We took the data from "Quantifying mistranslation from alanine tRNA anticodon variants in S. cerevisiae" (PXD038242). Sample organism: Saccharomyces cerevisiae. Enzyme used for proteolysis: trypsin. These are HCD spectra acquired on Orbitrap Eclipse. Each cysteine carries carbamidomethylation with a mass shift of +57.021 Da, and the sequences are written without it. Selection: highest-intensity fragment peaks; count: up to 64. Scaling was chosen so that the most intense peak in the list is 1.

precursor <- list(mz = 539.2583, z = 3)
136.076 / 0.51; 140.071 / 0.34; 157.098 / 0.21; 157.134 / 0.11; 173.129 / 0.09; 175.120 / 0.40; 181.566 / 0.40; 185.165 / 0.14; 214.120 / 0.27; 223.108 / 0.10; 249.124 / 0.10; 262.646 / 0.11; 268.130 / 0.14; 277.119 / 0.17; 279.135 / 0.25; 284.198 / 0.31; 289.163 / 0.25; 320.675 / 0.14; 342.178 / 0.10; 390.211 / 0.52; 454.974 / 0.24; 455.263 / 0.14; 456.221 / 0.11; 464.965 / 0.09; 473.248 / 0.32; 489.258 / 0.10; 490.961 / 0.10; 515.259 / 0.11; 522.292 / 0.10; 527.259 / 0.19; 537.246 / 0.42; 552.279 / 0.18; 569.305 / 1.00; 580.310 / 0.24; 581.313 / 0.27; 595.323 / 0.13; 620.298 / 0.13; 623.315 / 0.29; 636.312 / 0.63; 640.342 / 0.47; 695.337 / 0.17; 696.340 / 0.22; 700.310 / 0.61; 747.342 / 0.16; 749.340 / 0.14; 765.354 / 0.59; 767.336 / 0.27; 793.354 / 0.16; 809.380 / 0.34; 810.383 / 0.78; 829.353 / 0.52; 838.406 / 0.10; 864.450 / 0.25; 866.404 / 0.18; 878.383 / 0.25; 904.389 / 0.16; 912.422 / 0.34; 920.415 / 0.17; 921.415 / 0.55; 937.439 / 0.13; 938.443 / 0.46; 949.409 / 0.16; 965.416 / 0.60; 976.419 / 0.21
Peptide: IK(ac)GNNAFEYM(ox)TGGR
Confidence in the match: favoured, 80%
Also possible: (ac)-IKGNNAFEYM(ox)TGGR (outside chance, 15%)
Taxon: Saccharomyces cerevisiae | Precursor neutral mass: 1614.753 Da
Matched peaks (first sequence):
136.076  Y immonium
175.120  y(1)
284.198  b(2)
289.163  y(3)
320.675  b(6)^2+
342.178  K(ac)GN internal
390.211  y(4)
455.263  b(4)
456.221  K(ac)GNN internal
473.248  y(5)-64
537.246  y(5)
552.279  b(5)-17
569.305  b(5)
623.315  b(6)-17
636.312  y(6)-64
640.342  b(6)
700.310  y(6)
765.354  y(7)-64
829.353  y(7)
912.422  y(8)-64
976.419  y(8)